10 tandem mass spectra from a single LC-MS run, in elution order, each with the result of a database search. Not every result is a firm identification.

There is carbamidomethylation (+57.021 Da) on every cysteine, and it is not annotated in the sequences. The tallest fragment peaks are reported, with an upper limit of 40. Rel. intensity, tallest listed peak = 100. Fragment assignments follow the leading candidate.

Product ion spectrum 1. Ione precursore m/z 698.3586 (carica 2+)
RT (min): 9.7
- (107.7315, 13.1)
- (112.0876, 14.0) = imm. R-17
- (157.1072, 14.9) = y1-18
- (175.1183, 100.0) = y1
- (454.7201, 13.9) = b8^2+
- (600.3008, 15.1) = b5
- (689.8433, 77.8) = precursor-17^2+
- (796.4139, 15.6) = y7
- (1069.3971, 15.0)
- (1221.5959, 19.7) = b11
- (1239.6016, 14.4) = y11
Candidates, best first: {"RLSNENHGIAQ[Deamidated]R": "possible, 55%", "another sequence or form": "possible, 45%"}
Precursor neutral mass: 1394.703 Da

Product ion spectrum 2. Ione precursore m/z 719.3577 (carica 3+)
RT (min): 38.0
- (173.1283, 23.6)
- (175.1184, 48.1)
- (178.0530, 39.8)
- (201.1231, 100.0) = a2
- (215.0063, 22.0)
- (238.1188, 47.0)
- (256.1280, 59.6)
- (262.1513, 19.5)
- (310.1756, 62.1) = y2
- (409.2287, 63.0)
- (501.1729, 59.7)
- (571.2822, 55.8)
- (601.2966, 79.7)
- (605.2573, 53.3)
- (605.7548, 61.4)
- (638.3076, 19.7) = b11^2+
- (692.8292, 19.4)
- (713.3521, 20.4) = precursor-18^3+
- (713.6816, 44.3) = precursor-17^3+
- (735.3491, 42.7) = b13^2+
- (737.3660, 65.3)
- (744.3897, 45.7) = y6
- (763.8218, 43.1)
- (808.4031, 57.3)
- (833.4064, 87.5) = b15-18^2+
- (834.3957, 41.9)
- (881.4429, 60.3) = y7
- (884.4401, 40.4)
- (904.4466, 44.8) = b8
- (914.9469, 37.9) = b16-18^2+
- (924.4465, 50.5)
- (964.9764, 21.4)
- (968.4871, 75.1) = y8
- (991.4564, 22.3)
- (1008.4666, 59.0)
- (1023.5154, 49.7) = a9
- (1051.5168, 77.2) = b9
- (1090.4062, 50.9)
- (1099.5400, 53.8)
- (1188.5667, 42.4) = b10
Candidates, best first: {"N[Deamidated]LASRPYTFHSHGITYYK": "possible, 40%", "another sequence or form": "possible, 60%"}
Precursor neutral mass: 2155.051 Da

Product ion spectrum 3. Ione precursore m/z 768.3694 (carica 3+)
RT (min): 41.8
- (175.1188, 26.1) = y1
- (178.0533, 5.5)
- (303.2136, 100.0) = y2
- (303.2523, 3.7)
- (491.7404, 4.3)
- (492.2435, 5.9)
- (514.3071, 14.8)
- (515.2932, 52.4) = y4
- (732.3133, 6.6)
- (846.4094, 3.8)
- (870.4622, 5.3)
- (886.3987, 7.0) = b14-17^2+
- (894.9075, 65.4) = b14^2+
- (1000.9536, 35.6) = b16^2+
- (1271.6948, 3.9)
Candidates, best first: {"NPDRELRPWCFTTDPN[Deamidated]KR": "possible, 60%", "another sequence or form": "possible, 40%"}
Precursor neutral mass: 2302.086 Da

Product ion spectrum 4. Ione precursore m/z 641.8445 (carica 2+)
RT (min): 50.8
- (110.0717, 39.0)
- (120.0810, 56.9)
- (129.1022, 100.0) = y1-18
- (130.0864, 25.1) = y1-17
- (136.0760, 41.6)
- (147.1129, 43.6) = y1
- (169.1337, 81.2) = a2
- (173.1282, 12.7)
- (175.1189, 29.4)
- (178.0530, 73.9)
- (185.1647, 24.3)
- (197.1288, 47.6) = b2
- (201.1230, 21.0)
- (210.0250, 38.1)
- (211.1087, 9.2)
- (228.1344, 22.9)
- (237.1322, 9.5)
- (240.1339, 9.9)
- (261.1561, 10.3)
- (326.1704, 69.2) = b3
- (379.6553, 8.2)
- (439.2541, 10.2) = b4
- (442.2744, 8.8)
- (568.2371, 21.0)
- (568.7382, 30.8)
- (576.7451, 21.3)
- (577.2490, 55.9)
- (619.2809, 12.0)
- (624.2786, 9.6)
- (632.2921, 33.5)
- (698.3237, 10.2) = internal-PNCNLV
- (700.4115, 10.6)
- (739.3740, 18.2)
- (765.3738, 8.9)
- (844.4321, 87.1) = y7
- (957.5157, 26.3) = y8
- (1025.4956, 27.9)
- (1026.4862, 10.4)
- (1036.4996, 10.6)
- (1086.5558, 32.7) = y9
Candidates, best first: {"PVELPNCNLVK": "probable, 85%", "another sequence or form": "unlikely, 15%"}
Chemical formula: C56H95N15O17S
Calculated monoisotopic mass: 1281.6751 Da
Matched intensity: 44%
Precursor neutral mass: 1281.674 Da
Residues the ladder does not order: P1-V2, P5-V10

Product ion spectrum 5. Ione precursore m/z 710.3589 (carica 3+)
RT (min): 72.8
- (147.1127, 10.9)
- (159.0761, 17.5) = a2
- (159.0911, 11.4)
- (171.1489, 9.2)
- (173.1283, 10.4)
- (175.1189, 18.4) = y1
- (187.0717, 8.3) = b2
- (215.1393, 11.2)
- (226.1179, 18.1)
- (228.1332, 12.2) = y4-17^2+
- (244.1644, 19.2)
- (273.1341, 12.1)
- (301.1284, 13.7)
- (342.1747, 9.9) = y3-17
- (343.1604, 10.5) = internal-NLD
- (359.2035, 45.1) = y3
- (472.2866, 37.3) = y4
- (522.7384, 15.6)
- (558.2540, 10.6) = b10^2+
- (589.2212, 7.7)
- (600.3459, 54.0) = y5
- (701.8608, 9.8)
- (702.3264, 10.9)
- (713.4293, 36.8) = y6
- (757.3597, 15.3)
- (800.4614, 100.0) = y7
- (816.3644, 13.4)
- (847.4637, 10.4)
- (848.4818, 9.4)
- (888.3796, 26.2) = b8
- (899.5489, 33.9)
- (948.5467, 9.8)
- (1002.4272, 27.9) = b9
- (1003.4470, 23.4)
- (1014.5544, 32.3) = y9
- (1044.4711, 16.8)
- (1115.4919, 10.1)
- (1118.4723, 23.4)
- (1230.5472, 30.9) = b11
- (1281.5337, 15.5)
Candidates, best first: {"DAPD[Dehydrated]HQELNLDVSLQLPSR": "possible, 50%", "DAPDHQE[Dehydrated]LNLDVSLQLPSR": "unlikely, 30%", "another sequence or form": "unlikely, 20%"}
Localization is not certain.
Precursor neutral mass: 2128.055 Da

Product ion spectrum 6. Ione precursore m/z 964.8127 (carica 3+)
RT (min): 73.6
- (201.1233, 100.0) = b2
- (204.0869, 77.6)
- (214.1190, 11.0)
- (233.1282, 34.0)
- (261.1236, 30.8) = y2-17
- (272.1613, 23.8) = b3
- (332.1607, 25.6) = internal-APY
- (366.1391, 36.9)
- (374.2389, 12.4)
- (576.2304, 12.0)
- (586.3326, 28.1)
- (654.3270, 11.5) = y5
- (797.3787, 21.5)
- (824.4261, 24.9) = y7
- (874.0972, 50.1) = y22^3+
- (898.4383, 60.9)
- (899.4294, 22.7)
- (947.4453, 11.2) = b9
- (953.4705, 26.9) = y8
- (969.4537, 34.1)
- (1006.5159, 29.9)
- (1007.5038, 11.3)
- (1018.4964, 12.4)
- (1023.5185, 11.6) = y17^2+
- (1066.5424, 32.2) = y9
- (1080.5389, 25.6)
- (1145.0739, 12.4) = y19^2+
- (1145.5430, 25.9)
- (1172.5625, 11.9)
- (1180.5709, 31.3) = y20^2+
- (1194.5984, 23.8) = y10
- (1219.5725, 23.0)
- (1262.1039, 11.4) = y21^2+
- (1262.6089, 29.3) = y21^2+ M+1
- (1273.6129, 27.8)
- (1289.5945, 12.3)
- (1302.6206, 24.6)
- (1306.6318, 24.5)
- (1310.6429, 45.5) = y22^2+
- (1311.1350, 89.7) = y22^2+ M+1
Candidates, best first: {"SLAPYAQDTQ[Deamidated]EKLNHQLEGLTFQMK selected as M+1": "likely, 70%", "SLAPYAQ[Deamidated]DTQEKLNHQLEGLTFQMK selected as M+1": "unlikely, 15%"}
Precursor neutral mass: 2891.416 Da (M+1 peak)

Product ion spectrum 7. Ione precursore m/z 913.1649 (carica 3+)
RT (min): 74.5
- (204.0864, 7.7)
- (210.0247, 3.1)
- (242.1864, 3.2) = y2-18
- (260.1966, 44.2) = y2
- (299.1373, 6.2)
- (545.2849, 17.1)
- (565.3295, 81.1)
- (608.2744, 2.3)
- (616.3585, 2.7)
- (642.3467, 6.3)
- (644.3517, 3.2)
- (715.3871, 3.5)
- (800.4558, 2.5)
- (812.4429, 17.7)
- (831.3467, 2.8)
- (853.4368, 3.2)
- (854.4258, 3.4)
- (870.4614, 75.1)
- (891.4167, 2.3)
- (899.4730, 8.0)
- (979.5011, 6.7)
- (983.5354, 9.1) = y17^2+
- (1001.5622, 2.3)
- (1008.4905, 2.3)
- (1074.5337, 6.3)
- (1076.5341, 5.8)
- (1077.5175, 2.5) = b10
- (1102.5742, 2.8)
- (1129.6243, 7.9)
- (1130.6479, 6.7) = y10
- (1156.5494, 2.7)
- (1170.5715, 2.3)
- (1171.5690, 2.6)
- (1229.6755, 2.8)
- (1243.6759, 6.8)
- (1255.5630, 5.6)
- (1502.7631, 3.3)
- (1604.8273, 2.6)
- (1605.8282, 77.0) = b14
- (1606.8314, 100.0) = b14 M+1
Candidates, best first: {"QETAINIGYSCRLVSQNMALILLK selected as M+2": "unlikely, 30%", "another sequence or form": "likely, 70%"}
Precursor neutral mass: 2736.473 Da (M+2 peak)

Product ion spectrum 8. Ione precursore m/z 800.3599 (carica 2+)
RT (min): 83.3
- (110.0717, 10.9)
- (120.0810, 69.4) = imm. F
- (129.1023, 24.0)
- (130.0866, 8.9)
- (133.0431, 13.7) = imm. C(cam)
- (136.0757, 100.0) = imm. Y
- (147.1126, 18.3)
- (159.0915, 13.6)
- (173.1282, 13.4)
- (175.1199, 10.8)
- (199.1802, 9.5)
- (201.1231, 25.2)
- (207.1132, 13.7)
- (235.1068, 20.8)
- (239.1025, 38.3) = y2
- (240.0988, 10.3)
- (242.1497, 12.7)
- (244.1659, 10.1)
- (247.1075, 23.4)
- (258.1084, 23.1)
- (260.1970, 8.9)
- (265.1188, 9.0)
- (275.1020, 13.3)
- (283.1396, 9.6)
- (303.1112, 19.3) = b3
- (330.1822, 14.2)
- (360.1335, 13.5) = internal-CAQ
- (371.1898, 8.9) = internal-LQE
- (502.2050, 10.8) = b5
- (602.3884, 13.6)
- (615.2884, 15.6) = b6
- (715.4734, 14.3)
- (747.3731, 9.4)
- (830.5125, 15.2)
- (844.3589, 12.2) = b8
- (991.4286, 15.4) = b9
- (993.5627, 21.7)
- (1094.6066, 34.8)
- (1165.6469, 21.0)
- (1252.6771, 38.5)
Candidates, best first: {"AACAQLNDFLQEYG": "probable, 90%"}
Chemical formula: C69H102N18O24S
Calculated monoisotopic mass: 1598.7035 Da
Matched intensity: 40%
Precursor neutral mass: 1598.705 Da
Residues the ladder does not order: A1-C3, A4-Q5, N7-D8, L10-E12, Y13-G14

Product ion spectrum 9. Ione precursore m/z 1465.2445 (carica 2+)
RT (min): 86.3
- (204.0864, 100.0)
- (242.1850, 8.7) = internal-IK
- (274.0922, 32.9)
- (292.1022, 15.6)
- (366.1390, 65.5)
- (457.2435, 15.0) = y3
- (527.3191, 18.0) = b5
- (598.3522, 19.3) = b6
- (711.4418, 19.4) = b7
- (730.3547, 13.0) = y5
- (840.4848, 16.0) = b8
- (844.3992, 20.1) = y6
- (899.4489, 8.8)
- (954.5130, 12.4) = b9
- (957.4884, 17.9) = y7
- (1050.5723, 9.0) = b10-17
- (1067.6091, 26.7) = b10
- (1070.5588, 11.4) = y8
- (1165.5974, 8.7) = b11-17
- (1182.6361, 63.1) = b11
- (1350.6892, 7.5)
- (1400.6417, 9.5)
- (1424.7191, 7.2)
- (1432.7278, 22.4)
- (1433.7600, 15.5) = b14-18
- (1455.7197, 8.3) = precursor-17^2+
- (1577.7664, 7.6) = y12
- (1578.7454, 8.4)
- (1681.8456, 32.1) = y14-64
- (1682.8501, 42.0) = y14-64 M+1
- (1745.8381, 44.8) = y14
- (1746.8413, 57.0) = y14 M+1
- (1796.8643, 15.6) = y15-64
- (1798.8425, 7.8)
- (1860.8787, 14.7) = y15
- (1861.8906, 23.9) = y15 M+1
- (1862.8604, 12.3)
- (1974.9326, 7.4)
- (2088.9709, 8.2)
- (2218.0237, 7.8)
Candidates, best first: {"GLIKDALENIDPATQM[Oxidation]MILNCIYFK selected as M+2": "possible, 50%", "GLIKDALENIDPATQMM[Oxidation]ILNCIYFK selected as M+2": "possible, 50%"}
Localization is not certain.
Precursor neutral mass: 2928.474 Da (M+2 peak)

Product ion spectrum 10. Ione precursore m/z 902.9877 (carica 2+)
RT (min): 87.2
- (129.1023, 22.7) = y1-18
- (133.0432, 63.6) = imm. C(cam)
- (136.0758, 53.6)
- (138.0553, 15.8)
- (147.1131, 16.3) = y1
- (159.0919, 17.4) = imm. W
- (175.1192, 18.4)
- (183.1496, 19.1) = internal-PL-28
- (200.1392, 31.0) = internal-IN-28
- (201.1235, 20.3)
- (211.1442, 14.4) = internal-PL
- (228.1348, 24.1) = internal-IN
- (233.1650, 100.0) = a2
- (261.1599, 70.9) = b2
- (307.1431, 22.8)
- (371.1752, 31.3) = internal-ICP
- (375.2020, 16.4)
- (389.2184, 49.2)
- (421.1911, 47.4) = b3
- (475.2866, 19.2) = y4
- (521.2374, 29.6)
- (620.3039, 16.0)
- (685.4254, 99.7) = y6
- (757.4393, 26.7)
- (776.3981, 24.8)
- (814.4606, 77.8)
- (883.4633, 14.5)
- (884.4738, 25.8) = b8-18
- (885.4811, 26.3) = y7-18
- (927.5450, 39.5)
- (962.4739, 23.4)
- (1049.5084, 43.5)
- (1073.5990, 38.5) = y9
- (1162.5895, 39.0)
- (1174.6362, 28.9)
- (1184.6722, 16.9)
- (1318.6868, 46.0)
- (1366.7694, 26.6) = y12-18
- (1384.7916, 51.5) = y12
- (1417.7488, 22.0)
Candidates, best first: {"FICPLTGLW[Dioxidation]PINTLK": "probable, 90%"}
Chemical formula: C85H133N19O22S
Calculated monoisotopic mass: 1803.9593 Da
Matched intensity: 54%
Precursor neutral mass: 1803.961 Da
Residues the ladder does not order: F1-I2, P4-T6, G7-W9, P10-I11, N12-L14

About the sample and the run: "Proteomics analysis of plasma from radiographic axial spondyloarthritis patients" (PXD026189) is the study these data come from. Material from Homo sapiens was analysed. Sample details: material: depleted plasma; treatment: adalimumab; clinical group: axial spondyloarthritis, non-responder. Protease: trypsin. The instrument in this experiment was Q Exactive HF.